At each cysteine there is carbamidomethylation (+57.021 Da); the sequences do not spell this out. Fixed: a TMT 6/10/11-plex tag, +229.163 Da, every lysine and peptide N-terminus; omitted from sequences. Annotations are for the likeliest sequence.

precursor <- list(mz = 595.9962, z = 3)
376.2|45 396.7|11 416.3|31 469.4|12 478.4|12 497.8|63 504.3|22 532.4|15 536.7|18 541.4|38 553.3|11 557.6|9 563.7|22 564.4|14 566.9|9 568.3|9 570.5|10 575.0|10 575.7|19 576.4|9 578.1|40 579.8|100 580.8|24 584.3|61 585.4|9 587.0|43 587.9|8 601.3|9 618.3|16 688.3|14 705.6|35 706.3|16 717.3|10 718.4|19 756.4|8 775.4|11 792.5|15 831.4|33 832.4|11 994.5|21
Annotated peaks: 376.2 is y1; 504.3 is y2; 618.3 is y3; 792.5 is y5; 396.7 is y5^2; 478.4 is y6^2; 584.3 is y8^2; 718.4 is b5; 831.4 is b6; 416.3 is b6^2; 994.5 is b7; 497.8 is b7^2; 541.4 is b8^2; 705.6 is b11^2; 775.4 is y5-NH3; 469.4 is y6-H2O^2; 532.4 is b8-H2O^2 or b3; 601.3 is b4-H2O or y3-NH3; 832.4 is b6 13C
Interpretation: SSQSVLYSSNQK, 99%
Elemental formula: C71[13C]8H130N18[15N]2O26 | Monoisotopic mass: 1784.9674 Da | Intensity explained: 54% | Backbone bonds with an ion: 8 of 11 | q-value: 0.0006 | Order taken from the database: S1-S4

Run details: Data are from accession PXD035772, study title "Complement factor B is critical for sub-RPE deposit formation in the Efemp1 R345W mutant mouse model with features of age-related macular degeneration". The origin of the sample is Mus musculus. Digest: trypsin. The instrument in this experiment was Orbitrap Fusion Lumos; ions were fragmented by CID. Fragments were measured at unit resolution, so match them within 0.5 m/z.